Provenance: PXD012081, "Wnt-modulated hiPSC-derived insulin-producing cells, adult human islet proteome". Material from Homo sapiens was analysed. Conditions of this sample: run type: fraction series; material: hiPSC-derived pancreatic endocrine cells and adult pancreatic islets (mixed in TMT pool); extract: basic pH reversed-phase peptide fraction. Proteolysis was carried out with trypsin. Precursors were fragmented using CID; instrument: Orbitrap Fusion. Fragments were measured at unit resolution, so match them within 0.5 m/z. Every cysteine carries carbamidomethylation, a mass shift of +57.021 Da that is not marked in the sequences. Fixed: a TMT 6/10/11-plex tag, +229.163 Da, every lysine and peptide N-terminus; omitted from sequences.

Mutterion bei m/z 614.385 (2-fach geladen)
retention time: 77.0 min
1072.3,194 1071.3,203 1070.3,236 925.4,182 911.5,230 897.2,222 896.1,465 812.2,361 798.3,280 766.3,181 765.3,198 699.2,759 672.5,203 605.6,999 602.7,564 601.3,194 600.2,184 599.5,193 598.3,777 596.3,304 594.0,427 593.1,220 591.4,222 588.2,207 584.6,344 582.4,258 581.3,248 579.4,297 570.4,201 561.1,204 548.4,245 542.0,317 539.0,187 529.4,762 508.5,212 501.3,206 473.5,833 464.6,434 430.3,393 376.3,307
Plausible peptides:
* SLVPSVLQR [99%]
Modified residues: only the fixed ones
Elemental formula: C52[13C]4H99N14[15N]O15
Calculated mass: 1226.7550 Da
Matched intensity: 31%
Bond coverage: 5 of 8
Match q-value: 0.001
Precursor neutral mass: 1226.755 Da
Residues the ladder does not order: P4-V6, Q8-R9
Peak annotations:
y(6): 699.2
y(7): 798.3
y(8): 911.5
b(2): 430.3
b(3): 529.4
b(6): 812.2
b(7): 925.4
a(3): 501.3
p-18^2+: 605.6